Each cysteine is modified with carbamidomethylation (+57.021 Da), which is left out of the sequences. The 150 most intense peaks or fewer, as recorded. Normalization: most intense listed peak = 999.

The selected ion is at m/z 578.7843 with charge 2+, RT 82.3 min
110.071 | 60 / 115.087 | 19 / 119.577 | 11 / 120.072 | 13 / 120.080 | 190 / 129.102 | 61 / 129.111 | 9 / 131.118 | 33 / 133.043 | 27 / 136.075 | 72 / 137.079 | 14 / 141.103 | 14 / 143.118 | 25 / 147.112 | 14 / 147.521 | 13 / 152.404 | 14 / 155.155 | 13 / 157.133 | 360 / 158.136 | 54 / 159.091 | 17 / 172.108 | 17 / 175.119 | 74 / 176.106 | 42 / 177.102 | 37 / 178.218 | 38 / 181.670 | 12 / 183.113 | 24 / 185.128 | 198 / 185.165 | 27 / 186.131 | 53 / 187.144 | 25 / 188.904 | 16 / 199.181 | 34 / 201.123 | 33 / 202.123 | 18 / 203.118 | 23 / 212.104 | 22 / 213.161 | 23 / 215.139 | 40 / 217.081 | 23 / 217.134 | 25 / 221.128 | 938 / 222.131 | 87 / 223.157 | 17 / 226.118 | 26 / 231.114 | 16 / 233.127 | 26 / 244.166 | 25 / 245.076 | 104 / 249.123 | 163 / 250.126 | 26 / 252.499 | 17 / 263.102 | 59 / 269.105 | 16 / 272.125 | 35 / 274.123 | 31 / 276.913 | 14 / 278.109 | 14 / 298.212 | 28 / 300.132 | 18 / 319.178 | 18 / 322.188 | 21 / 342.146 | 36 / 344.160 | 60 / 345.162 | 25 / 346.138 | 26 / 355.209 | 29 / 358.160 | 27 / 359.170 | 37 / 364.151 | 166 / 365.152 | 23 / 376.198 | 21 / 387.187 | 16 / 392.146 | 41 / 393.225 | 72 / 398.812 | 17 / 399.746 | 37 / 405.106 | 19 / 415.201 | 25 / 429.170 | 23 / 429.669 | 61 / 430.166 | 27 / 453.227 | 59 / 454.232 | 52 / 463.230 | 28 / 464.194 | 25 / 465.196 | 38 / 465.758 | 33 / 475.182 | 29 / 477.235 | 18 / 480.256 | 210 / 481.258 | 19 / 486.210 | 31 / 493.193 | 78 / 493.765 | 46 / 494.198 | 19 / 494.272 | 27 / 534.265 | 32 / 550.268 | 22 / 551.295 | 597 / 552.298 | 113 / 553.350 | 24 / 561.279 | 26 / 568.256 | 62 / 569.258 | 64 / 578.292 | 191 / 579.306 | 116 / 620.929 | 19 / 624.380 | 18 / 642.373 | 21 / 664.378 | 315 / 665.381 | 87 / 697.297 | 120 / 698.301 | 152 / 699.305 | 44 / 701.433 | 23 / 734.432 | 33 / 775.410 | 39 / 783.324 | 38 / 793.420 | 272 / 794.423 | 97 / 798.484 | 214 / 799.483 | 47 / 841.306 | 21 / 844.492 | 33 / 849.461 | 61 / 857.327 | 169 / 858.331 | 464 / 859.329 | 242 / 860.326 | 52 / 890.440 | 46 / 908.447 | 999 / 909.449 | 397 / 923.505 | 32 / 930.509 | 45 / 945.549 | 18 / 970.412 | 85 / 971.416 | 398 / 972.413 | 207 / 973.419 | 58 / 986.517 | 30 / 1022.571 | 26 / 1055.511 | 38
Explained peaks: nothing assigned
Proposed sequence: no reliable match
Neutral mass: 1155.554 Da

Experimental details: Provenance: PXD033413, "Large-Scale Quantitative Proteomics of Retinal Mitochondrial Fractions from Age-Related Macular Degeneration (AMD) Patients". Species sampled: Homo sapiens. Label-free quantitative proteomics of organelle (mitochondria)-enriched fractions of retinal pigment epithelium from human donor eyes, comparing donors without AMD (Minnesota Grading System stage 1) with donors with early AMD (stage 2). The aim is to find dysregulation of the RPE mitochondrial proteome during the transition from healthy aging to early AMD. RPE pellets freeze/thawed, differential centrifugation to organelle-enriched fraction; surfactant cocktail extraction, precipitation, on-pellet tryptic digestion; nano-LC (65 cm C18, 180 min) Orbitrap Fusion Lumos DDA, HCD, 240k MS1 (IonStar label-free). Conditions of this sample: material: retinal pigment epithelium, organelle-enriched fraction; clinical group: early AMD (Minnesota Grading System stage 2). Enzyme used for proteolysis: trypsin. The instrument used was Orbitrap Fusion Lumos.